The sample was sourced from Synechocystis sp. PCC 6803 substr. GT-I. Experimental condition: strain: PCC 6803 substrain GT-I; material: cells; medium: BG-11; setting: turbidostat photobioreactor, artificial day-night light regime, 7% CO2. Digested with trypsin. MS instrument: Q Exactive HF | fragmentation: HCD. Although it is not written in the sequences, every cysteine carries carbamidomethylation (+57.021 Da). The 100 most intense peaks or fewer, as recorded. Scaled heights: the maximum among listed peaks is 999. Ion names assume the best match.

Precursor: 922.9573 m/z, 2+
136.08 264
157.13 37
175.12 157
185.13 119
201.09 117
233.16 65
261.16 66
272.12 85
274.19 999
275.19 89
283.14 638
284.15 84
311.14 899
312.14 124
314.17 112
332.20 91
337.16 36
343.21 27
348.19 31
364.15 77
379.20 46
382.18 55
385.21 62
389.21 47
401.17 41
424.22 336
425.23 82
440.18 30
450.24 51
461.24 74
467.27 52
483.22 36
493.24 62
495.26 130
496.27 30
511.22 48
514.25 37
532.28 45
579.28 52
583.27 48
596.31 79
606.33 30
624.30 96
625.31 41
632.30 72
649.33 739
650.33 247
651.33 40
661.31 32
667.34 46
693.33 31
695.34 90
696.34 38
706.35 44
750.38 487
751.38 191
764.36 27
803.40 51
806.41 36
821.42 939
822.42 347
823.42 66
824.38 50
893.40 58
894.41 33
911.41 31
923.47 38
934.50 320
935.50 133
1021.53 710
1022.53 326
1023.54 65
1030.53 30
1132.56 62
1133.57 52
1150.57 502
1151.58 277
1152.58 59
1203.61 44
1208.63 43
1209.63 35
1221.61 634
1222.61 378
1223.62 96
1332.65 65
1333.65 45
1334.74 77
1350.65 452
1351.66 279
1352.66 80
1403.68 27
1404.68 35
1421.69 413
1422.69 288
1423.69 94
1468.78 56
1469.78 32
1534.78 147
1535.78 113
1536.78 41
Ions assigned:
y1 +R	175.12
y2 +V	274.19
y3 +D	389.21
y5 +PY	649.33
y6 +T	750.38
y7 +A	821.42
y8 +I	934.50
y9 +S	1021.53
y10 +E	1150.57
y11 +A	1221.61
y12 +E	1350.65
y13 +A	1421.69
y14 +L	1534.78
b2 +YF	311.14
b3 +L	424.22
b4 +A	495.26
b5 +E	624.30
b6 +A	695.34
b7 +E	824.38
b8 +S	911.41
y5-NH3	632.30
y7-H2O	803.40
y10-H2O	1132.56
y11-H2O	1203.61
y12-H2O	1332.65
y13-H2O	1403.68
b8-H2O	893.40
a2	283.14
a4	467.27
a5	596.31
a6	667.34
int LA-CO	157.13
int LA	185.13
int AE	201.09
int FL-CO	233.16
int FL	261.16
int AEA	272.12
int LAE	314.17
int FLA	332.20
int LAEA	385.21
int AEAE	401.17
int FLAE	461.24
immonium Y	136.08
y2 M+1	275.19
a2 M+1	284.15
b2 M+1	312.14
b3 M+1	425.23
b4 M+1	496.27
b5 M+1	625.31
y5 M+1	650.33
y5 M+2	651.33
b6 M+1	696.34
y6 M+1	751.38
y7 M+1	822.42
y7 M+2	823.42
b8-H2O M+1	894.41
y8 M+1	935.50
y9 M+1	1022.53
y9 M+2	1023.54
y10-H2O M+1	1133.57
y10 M+1	1151.58
y10 M+2	1152.58
y11 M+1	1222.61
y11 M+2	1223.62
y12-H2O M+1	1333.65
y12 M+1	1351.66
y12 M+2	1352.66
y13-H2O M+1	1404.68
y13 M+1	1422.69
y13 M+2	1423.69
y14 M+1	1535.78
y14 M+2	1536.78
Call: YFLAEAESIATPYDVR, secure, 99%
Modified residues: none
Molecular formula: C85H125N19O27
Error: +0.4 ppm
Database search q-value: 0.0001
From protein: Sll1961 protein (sll1961, P73804)
Protein positions: 235-250
Neutral mass: 1843.900 Da
Stretches of unproven order: Y1-F2, P12-Y13